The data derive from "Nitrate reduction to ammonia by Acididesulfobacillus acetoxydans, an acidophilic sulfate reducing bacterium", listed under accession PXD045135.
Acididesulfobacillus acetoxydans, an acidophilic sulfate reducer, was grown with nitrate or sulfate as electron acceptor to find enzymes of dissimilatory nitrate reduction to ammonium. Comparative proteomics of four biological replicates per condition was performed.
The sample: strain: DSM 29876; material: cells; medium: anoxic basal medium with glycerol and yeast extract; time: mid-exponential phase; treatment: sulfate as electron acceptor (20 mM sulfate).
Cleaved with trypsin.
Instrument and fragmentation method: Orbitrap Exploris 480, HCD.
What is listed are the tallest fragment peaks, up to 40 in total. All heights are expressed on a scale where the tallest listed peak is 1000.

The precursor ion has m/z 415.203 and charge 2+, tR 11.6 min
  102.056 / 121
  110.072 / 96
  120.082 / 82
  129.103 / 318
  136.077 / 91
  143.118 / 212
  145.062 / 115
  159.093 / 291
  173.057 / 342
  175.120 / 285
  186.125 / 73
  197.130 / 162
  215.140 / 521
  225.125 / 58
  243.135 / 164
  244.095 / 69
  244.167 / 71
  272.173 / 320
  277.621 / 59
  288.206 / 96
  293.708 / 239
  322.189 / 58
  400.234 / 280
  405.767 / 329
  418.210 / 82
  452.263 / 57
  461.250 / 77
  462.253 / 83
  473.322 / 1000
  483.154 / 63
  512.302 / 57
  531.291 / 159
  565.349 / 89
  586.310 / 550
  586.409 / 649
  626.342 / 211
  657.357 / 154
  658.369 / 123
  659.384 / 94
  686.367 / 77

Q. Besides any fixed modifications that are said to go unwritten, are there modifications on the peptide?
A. No, none.

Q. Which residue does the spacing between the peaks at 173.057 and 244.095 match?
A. The residue matching the gap of 71.038 is alanine (A), residue mass 71.037.

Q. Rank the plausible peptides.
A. DGAWQPR (0.99)

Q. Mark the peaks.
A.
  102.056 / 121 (?)
  110.072 / 96 (?)
  120.082 / 82 (?)
  129.103 / 318 (?)
  136.077 / 91 (?)
  143.118 / 212 (?)
  145.062 / 115 (a2)
  159.093 / 291 (W immonium)
  173.057 / 342 (b2)
  175.120 / 285 (y1)
  186.125 / 73 (?)
  197.130 / 162 (?)
  215.140 / 521 (?)
  225.125 / 58 (?)
  243.135 / 164 (?)
  244.095 / 69 (b3)
  244.167 / 71 (?)
  272.173 / 320 (y2)
  277.621 / 59 (?)
  288.206 / 96 (?)
  293.708 / 239 (?)
  322.189 / 58 (?)
  400.234 / 280 (y3)
  405.767 / 329 (?)
  418.210 / 82 (?)
  452.263 / 57 (?)
  461.250 / 77 (?)
  462.253 / 83 (?)
  473.322 / 1000 (?)
  483.154 / 63 (?)
  512.302 / 57 (?)
  531.291 / 159 (?)
  565.349 / 89 (?)
  586.310 / 550 (y4)
  586.409 / 649 (?)
  626.342 / 211 (?)
  657.357 / 154 (y5)
  658.369 / 123 (?)
  659.384 / 94 (?)
  686.367 / 77 (?)

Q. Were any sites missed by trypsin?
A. Zero.

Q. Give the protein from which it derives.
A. Fumarase/histidase, N-terminal (DEACI_1139, A0A8S0XAZ0), residues 300 to 306.